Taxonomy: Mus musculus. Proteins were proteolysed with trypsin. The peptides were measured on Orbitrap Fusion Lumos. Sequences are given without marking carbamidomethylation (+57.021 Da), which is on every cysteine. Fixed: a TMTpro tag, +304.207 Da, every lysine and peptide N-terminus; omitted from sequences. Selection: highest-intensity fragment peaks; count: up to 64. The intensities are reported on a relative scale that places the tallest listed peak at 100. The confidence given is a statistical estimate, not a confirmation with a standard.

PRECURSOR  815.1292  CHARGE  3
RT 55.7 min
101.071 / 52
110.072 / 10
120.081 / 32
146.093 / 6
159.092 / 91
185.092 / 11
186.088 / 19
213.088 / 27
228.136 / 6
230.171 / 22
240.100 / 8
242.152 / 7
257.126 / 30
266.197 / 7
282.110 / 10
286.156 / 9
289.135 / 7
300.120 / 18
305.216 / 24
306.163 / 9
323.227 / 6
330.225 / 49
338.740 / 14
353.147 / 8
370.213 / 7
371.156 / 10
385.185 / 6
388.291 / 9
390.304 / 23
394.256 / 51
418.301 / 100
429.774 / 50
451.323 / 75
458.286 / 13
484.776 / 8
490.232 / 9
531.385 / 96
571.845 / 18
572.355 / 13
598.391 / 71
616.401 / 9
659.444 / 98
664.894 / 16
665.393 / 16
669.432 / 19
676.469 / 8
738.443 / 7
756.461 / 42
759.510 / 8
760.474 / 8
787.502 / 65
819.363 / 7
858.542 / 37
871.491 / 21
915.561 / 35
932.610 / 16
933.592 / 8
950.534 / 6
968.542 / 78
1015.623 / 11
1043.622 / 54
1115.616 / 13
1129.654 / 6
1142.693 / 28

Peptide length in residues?
16 residues.

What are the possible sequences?
IIQQAGQVWFPDSAFK
ID confidence: very strong

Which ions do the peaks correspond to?
b1 418.301
b3 659.444
b2 531.385
Imm-W 159.092
y6 968.542
y1 451.323
y2 598.391
b4 787.502
b7 1043.622
Imm-Q 101.071
y4 756.461
b5 858.542
b6 915.561
Imm-F 120.081
int. QQ 257.126
b8 1142.693
int. PD 213.088
whole tag 305.216
a1 390.304
y5 871.491
y3 669.432
int. GQ 186.088
int. PDS 300.120
y7 1115.616
a7 1015.623
int. PD-CO 185.092
int. PDSA 371.156
int. PDS-H2O 282.110
int. VW 286.156
y6^2 484.776
a4 759.510
int. IQ 242.152
int. IQQ 370.213
int. QV 228.136
int. QQAG 385.185
y6-H2O 950.534